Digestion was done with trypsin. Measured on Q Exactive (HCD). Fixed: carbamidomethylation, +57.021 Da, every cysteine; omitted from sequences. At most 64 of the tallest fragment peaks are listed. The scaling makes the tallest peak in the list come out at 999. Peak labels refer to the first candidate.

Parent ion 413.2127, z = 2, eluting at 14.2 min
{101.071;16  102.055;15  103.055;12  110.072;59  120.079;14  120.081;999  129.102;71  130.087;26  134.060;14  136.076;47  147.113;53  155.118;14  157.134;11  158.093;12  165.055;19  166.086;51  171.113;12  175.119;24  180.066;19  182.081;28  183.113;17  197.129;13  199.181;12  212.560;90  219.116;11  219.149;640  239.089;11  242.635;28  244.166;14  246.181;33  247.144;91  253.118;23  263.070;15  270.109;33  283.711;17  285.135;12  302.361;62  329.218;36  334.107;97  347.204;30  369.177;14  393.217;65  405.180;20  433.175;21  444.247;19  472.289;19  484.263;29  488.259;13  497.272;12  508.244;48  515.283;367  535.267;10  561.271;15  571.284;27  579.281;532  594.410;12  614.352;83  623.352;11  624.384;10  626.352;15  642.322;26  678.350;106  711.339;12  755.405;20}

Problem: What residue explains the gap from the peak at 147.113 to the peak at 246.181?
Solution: That is a gap of 99.068, so it matches valine (V) (residue mass 99.068).

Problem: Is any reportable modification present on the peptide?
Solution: Yes. Modification list: oxidation on M5.

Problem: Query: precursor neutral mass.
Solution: From (m/z − 1.00728) × 2 we get 824.411 Da.

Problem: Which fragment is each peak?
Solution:
- 147.113: y1
- 246.181: y2
- 393.217: y3
- 508.244: y4
- 579.281: y5
- 678.350: y6
- 247.144: b2
- 129.102: y1-H2O
- 130.087: y1-NH3
- 329.218: y3-CH4SO
- 444.247: y4-CH4SO
- 515.283: y5-CH4SO
- 561.271: y5-H2O
- 614.352: y6-CH4SO
- 219.149: a2
- 171.113: internal-VA
- 263.070: internal-DM(+15.99)
- 334.107: internal-ADM(+15.99)
- 433.175: internal-VADM(+15.99)
- 120.081: F immonium

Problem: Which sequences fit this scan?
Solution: {"FVADM(+15.99)VK": "very high, 99%"}

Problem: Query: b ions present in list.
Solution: b2.

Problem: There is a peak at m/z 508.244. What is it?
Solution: You are looking at y4 at m/z 508.244, which corresponds to the last 4 residues (DMVK), charge 1+.